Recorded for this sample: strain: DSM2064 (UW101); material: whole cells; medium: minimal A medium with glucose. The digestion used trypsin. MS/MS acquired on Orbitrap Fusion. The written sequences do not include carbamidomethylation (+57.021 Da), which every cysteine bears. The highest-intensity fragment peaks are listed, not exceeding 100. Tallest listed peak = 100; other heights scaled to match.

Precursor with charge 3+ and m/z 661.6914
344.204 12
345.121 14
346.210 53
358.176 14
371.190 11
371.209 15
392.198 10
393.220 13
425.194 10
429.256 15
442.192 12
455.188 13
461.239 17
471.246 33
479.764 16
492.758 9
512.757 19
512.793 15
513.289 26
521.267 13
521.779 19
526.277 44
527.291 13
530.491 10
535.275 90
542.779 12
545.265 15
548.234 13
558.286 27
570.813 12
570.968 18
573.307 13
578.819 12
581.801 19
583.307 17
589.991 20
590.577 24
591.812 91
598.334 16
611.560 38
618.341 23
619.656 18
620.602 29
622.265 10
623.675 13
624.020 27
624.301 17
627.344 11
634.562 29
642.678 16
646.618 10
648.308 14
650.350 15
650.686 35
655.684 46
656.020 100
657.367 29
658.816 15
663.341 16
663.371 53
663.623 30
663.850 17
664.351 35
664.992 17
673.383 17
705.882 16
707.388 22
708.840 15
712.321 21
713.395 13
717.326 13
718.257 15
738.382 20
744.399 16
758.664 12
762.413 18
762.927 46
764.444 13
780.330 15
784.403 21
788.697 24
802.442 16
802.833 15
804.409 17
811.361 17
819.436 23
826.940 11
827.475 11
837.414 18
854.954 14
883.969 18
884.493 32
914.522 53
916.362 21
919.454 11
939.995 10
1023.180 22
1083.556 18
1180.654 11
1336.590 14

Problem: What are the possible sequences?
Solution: NTDKVVFHQIQVLDAGAK - near certain

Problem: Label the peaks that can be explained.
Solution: 346.210 [y4], 442.192 [b4-NH3], 461.239 [y5], 471.246 [b8^2], 512.793 [y10-H2O^2], 513.289 [y10-NH3^2], 526.277 [b9-H2O^2], 535.275 [b9^2], 558.286 [b5], 583.307 [b10-NH3^2], 591.812 [b10^2], 623.675 [y17^3], 655.684 [parent-H2O^3], 656.020 [parent-NH3^3], 657.367 [b6], 663.850 [y12^2], 673.383 [y7], 713.395 [y13^2], 762.927 [y14^2], 819.436 [b14^2], 854.954 [b15^2], 884.493 [y16^2], 914.522 [y9]